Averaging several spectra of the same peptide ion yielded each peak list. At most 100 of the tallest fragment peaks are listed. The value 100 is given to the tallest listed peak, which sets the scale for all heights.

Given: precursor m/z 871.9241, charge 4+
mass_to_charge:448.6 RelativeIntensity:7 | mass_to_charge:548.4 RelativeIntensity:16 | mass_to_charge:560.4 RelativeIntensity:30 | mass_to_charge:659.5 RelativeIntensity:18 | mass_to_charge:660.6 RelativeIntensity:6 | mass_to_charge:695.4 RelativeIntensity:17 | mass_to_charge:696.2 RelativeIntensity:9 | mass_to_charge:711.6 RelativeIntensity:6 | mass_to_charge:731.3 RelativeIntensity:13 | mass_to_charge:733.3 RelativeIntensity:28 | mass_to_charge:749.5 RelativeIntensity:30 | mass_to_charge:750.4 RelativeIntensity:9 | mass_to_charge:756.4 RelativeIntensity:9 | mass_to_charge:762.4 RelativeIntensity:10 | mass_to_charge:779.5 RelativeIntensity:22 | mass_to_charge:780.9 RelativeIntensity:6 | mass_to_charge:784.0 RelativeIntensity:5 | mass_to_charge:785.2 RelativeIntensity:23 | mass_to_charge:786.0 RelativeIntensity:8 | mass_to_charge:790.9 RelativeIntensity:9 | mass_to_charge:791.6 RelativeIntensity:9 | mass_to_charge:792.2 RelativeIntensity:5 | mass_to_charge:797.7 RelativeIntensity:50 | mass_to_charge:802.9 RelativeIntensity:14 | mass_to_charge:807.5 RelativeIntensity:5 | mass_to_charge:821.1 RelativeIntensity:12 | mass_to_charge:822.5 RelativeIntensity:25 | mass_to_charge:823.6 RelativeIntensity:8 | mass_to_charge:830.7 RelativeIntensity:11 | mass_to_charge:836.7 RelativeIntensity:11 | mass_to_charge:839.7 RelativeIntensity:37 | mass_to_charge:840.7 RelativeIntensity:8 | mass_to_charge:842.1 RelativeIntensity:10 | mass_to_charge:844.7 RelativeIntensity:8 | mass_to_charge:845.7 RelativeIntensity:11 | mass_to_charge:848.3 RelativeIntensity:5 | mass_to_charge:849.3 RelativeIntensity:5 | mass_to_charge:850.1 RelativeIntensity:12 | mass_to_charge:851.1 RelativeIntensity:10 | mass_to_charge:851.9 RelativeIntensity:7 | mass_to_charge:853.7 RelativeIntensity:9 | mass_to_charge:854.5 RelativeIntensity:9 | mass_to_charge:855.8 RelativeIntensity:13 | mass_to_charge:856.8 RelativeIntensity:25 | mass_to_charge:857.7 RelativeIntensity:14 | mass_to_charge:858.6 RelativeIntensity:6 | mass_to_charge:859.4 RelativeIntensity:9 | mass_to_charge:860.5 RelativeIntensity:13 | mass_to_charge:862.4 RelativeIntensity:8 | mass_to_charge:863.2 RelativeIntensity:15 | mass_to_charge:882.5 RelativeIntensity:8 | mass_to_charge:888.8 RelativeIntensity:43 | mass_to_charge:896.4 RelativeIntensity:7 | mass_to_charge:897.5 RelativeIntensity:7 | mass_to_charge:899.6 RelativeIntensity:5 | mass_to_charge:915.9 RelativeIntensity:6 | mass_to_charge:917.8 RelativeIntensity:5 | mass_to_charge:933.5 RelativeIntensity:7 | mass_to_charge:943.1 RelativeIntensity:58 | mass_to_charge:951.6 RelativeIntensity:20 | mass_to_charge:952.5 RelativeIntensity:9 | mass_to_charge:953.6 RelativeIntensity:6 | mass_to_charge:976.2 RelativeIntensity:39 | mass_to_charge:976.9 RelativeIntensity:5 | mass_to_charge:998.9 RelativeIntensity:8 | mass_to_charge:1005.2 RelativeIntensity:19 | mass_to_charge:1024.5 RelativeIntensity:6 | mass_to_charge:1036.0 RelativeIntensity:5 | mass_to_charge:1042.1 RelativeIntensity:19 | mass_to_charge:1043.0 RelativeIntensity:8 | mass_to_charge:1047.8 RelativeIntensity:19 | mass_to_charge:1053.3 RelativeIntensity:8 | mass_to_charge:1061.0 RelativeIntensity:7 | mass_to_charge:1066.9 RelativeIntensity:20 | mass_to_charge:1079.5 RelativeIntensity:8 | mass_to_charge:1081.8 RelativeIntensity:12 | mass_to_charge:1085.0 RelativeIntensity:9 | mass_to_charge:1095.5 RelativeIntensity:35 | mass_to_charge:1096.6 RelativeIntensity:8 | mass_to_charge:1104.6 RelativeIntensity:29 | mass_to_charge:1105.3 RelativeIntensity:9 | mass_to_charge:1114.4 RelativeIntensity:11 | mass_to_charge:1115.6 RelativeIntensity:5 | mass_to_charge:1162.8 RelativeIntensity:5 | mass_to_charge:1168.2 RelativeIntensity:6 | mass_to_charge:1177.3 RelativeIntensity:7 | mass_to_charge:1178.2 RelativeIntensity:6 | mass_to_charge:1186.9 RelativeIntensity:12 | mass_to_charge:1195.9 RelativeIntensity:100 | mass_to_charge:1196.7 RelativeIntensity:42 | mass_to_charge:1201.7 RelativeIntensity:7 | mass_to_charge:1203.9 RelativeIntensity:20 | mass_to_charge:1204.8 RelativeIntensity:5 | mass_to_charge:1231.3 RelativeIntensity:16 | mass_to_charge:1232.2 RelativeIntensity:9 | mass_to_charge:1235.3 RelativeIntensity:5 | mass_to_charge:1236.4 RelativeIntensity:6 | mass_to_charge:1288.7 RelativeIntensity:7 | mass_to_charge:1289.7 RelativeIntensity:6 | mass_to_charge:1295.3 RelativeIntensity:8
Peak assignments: y(5) at 560.4; y(6) at 659.5; y(6) iso1 at 660.6; b(6) at 749.5; b(6) iso1 at 750.4; y(22)^3+ at 797.7; y(7) at 822.5; y(7) iso1 at 823.6; b(24)^3+ or b(16)^2+ at 888.8; y(8)-H2O at 933.5; b(25)^3+ at 943.1; y(8) at 951.6; y(8) iso1 at 952.5; b(26)^3+ at 976.2; b(8) at 1024.5; y(20)^2+ at 1081.8; y(30)^3+ or b(9) at 1095.5; y(22)^2+ at 1195.9; y(10) at 1201.7; y(23)^2+ at 1231.3; y(11) at 1288.7; y(11) iso1 at 1289.7; y(24)^2+ at 1295.3
Peptide call: (itraq4)-GM(ox)VDSVFQAPMGTGTHHAVLSSYEYVSQGLR
Conf.: very strong, 99%
Elemental formula: C149[13C]3H234N41[15N]O48S2 | Calculated mass: 3483.6673 Da | Matched intensity: 39% | Backbone bonds with an ion: 11 of 30 | Species: Arabidopsis thaliana | Order not shown by the fragments: G1-V6, P10-M11, G12-L20, S22-Y23, S27-R31

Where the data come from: Material from Arabidopsis thaliana was analysed. MS/MS fragmentation: CID. Low-resolution MS/MS; allow 0.5 m/z on fragment masses.